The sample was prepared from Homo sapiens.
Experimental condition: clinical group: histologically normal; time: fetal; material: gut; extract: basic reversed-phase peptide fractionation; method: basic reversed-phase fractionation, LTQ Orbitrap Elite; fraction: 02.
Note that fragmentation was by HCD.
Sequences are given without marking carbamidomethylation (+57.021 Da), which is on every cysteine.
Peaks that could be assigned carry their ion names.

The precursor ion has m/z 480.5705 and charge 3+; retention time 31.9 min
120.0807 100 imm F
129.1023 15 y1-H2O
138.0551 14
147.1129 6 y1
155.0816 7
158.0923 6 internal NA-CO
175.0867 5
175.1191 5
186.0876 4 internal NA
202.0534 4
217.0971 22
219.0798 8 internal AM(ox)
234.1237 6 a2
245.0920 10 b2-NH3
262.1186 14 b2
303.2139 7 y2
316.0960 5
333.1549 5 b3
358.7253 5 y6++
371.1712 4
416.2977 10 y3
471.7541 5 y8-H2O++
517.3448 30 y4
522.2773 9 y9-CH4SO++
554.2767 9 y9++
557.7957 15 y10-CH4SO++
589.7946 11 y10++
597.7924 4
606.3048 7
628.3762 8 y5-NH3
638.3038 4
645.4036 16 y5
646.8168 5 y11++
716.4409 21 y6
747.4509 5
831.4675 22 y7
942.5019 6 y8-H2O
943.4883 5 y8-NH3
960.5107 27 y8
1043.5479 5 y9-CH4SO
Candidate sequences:
1) FNAM(ox)EDAQTLRK (prob. 99%)
Modified residues: oxidation on M4 | Calculated mass: 1438.6875 Da | Error: +1.5 ppm | Bonds covered: 11 of 11 | From protein: Annexin A4 (ANXA4, P09525) | Stretches of unproven order: none